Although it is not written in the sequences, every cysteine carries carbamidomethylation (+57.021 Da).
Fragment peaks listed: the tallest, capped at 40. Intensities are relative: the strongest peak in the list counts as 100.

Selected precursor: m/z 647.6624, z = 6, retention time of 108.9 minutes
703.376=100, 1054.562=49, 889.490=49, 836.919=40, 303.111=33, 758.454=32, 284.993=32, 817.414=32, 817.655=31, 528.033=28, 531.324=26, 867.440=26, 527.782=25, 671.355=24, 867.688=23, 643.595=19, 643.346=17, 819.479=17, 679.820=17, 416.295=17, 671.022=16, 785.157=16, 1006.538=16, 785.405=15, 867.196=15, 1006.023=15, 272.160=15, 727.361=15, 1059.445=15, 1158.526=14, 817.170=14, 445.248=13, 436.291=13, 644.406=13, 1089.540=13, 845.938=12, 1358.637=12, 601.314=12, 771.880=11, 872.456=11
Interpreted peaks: {"416.295": "y3", "531.324": "y4", "644.406": "y5", "758.454": "y6", "889.490": "y7", "445.248": "y7++", "836.919": "y15++", "1006.023": "y18++", "671.022": "y18+++", "1054.562": "y19++", "703.376": "y19+++", "303.111": "b3", "872.456": "y7-NH3", "272.160": "int(ALS)", "436.291": "int(PPIK)", "671.355": "y18+++ 13C"}
ID: ACALSIEESCRPGDKVPPIKPNAGEESVMNLDKLR (confidence 90%)
Modified residues: only the fixed ones
Monoisotopic mass: 3879.9281 Da
Share of listed intensity explained: 51%
Neutral mass: 3879.931 Da

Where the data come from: The study covers Homo sapiens and Mus musculus. Digestion: trypsin. The instrument in this experiment was Q Exactive.